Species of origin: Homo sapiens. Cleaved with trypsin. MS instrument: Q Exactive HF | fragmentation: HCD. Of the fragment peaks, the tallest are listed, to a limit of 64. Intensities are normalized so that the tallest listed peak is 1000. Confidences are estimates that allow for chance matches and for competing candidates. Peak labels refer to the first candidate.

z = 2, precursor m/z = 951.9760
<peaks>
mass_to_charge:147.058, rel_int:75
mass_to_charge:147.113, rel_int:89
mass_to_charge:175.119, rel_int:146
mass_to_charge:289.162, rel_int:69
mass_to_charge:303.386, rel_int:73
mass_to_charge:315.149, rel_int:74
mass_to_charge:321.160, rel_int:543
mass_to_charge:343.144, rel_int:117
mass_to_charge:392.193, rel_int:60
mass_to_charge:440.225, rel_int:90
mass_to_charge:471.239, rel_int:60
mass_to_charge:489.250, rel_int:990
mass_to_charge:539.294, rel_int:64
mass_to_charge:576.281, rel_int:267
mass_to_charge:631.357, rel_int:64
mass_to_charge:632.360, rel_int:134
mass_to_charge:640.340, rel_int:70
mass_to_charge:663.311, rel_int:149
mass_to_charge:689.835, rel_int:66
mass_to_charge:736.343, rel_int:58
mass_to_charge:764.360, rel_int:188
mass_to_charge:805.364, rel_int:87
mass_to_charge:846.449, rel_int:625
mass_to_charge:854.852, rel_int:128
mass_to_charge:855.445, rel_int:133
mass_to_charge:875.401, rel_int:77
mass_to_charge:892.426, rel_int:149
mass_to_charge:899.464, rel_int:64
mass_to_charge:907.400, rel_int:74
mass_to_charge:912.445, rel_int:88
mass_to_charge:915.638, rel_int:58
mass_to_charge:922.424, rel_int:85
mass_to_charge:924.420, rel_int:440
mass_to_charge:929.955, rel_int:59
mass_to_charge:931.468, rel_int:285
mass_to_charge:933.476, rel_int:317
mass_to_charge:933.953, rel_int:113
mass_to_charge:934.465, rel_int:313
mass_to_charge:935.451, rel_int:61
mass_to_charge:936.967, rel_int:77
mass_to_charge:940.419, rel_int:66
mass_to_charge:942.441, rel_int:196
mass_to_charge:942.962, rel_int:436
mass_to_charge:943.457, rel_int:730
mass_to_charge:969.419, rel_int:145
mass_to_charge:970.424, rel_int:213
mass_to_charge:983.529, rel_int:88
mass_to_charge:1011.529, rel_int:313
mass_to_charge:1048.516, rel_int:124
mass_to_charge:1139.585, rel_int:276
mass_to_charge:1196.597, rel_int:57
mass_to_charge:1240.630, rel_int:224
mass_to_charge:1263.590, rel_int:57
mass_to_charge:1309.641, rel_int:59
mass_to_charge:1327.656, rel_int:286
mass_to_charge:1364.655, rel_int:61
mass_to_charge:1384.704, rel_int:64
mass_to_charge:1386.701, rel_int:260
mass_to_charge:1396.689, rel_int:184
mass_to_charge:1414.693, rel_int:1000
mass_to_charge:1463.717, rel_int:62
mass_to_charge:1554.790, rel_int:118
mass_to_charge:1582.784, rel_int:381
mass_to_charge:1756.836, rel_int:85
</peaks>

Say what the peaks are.
m/z 147.113: y1
m/z 321.160: y2
m/z 392.193: y3
m/z 489.250: y4
m/z 576.281: y5
m/z 663.311: y6
m/z 764.360: y7
m/z 892.426: y8
m/z 1048.516: y10
m/z 1263.590: y12
m/z 1364.655: y13
m/z 1463.717: y14
m/z 440.225: b4
m/z 539.294: b5
m/z 640.340: b6
m/z 855.445: b8
m/z 912.445: b9
m/z 1011.529: b10
m/z 1139.585: b11
m/z 1240.630: b12
m/z 1327.656: b13
m/z 1414.693: b14
m/z 1582.784: b16
m/z 1756.836: b17
m/z 471.239: y4-H2O
m/z 875.401: y8-NH3
m/z 1309.641: b13-H2O
m/z 1396.689: b14-H2O
m/z 983.529: a10
m/z 1386.701: a14
m/z 1554.790: a16
m/z 942.962: precursor-H2O++
m/z 943.457: precursor-NH3++
m/z 343.144: PAC(pam) internal

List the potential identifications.
- RGPEVTSQGVQTSSPAC(pam)K (0.90)

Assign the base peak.
m/z 1414.693 is identified as b14, representing the first 14 residues (RGPEVTSQGVQTSS), charge 1+.

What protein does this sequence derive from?
Ataxin-2 (ATXN2, Q99700), residues 876 to 893.